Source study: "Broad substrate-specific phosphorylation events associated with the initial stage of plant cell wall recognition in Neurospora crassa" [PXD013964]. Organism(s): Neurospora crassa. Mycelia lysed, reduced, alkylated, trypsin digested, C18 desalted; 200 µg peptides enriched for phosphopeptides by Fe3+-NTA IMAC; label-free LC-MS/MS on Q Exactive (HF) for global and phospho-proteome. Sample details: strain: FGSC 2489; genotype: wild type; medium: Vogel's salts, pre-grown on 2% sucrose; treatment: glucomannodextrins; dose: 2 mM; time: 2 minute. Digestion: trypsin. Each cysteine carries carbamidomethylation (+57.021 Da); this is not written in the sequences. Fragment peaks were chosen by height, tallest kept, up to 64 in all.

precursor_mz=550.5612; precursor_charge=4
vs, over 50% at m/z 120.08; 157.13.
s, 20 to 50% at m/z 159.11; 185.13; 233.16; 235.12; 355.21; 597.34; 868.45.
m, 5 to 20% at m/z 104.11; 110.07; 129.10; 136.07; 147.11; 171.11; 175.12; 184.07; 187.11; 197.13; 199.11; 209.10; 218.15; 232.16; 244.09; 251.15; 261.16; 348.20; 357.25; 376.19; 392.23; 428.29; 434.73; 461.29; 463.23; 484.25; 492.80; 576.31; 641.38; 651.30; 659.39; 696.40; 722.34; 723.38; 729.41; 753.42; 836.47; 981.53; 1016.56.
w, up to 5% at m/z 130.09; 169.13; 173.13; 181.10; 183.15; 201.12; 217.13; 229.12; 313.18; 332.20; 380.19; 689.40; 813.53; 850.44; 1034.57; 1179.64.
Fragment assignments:
y1: 147.11
y2: 218.15
y3: 355.21
y4: 484.25
y5: 597.34
y6: 696.40
y7: 753.42
y8: 868.45
y8 2+: 434.73
y9: 981.53
y11: 1179.64
b2: 185.13
b3: 332.20
y1-H2O: 129.10
y1-NH3: 130.09
y2-NH3: 201.12
y8-H2O: 850.44
a2: 157.13
int. PT-CO: 171.11
int. PT-H2O: 181.10
int. PT: 199.11
int. HA: 209.10
int. LD: 229.12
int. IF-CO: 233.16
int. PH: 235.12
int. HL: 251.15
int. IF: 261.16
int. PHL: 348.20
int. FLD: 376.19
int. LEH: 380.19
int. PHLL: 461.29
int. LDPH: 463.23
int. PHLLPT: 659.39
imm(H): 110.07
imm(F): 120.08
Possible identities:
  AIFLDPHLLPTLN[+0.9840]GVLEHAK (99%)
Mods: deamidation on N13; Formula: C103H163N25O28; Monoisotopic mass: 2198.2099 Da; Error: +2.6 ppm; Bond coverage: 12 of 19; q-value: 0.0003; Protein's organism: Neurospora crassa; Neutral mass: 2198.216 Da; Stretches of unproven order: A1-I2, L4-L9, P10-T11